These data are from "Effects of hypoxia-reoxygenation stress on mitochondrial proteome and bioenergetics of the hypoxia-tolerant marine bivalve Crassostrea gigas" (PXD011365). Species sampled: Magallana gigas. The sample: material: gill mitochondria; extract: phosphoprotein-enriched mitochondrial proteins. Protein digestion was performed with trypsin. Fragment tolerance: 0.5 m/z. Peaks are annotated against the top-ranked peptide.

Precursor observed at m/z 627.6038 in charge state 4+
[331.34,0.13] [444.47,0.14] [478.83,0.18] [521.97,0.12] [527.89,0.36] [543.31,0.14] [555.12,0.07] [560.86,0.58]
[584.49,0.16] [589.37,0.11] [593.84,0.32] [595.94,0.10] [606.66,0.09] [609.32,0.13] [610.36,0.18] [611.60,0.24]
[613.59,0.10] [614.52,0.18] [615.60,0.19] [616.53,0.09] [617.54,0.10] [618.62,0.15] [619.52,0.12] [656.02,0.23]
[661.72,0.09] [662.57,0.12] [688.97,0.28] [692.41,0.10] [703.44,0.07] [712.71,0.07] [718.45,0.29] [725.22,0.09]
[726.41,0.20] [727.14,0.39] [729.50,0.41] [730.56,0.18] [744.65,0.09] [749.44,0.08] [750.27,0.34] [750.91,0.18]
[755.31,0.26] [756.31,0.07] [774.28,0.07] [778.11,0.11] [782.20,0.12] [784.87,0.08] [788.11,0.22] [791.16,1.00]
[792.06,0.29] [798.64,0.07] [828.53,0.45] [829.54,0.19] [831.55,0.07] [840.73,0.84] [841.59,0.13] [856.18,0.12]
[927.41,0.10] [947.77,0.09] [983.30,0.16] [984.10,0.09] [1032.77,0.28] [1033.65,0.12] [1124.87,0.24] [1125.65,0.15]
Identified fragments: 331.34 (y3), 444.47 (y4), 543.31 (y5), 614.52 (y6), 729.50 (y7), 828.53 (y8), 611.60 (b11^2), 791.16 (b14^2), 527.89 (b14^3), 840.73 (b15^2), 560.86 (b15^3), 947.77 (b17^2), 983.30 (b18^2), 1032.77 (b19^2), 1124.87 (b21^2), 750.27 (b21^3), 831.55 (b15-H2O^2), 593.84 (y11^2 or b16^3), 730.56 (y7 iso1), 829.54 (y8 iso1)
Assignment: TKVHTELADLLTEEVVDAVLAIK (confidence 99%)
Chemical formula: C112H191N27O37
Monoisotopic mass: 2506.3894 Da
Matched intensity: 51%
Bonds covered: 9 of 22
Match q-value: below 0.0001
Neutral mass: 2506.386 Da
Order not shown by the fragments: T1-L11, T12-E14, I22-K23